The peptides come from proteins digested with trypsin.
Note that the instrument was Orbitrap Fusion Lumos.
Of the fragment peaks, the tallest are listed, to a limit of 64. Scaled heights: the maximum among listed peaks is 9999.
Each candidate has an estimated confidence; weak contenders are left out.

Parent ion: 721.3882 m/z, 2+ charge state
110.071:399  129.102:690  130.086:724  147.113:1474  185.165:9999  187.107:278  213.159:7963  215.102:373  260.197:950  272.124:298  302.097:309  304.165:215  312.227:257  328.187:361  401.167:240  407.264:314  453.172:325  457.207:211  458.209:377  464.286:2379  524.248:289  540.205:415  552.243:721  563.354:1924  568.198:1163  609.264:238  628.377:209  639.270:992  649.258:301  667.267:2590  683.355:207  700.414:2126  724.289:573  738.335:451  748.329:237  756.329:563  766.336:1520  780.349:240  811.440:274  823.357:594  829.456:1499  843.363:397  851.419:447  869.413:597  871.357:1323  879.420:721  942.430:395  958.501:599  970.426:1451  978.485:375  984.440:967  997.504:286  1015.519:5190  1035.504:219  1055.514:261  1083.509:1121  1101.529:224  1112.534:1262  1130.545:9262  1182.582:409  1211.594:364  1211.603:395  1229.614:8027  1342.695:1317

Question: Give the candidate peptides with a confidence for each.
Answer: VLVDGEEHVGFLK
Probability: 99%

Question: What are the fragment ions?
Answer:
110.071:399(imm. H)  129.102:690(y1-H2O)  130.086:724(y1-NH3)  147.113:1474(y1)  185.165:9999(a2)  187.107:278(VD-CO internal)  213.159:7963(b2)  215.102:373(VD internal)  260.197:950(y2)  272.124:298(VDG internal)  302.097:309(DGE internal)  304.165:215(VGF internal)  312.227:257(b3)  328.187:361(LVD internal)  401.167:240(VDGE internal)  407.264:314(y3)  453.172:325(GEEH internal)  457.207:211(unknown)  458.209:377(unknown)  464.286:2379(y4)  524.248:289(unknown)  540.205:415(unknown)  552.243:721(unknown)  563.354:1924(y5)  568.198:1163(unknown)  609.264:238(unknown)  628.377:209(unknown)  639.270:992(unknown)  649.258:301(unknown)  667.267:2590(unknown)  683.355:207(unknown)  700.414:2126(y6)  724.289:573(unknown)  738.335:451(unknown)  748.329:237(unknown)  756.329:563(unknown)  766.336:1520(unknown)  780.349:240(unknown)  811.440:274(y7-H2O)  823.357:594(unknown)  829.456:1499(y7)  843.363:397(unknown)  851.419:447(a8)  869.413:597(unknown)  871.357:1323(unknown)  879.420:721(b8)  942.430:395(unknown)  958.501:599(y8)  970.426:1451(unknown)  978.485:375(b9)  984.440:967(unknown)  997.504:286(y9-H2O)  1015.519:5190(y9)  1035.504:219(b10)  1055.514:261(unknown)  1083.509:1121(unknown)  1101.529:224(unknown)  1112.534:1262(y10-H2O)  1130.545:9262(y10)  1182.582:409(b11)  1211.594:364(unknown)  1211.603:395(y11-H2O)  1229.614:8027(y11)  1342.695:1317(y12)

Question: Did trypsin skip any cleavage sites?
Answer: It has none.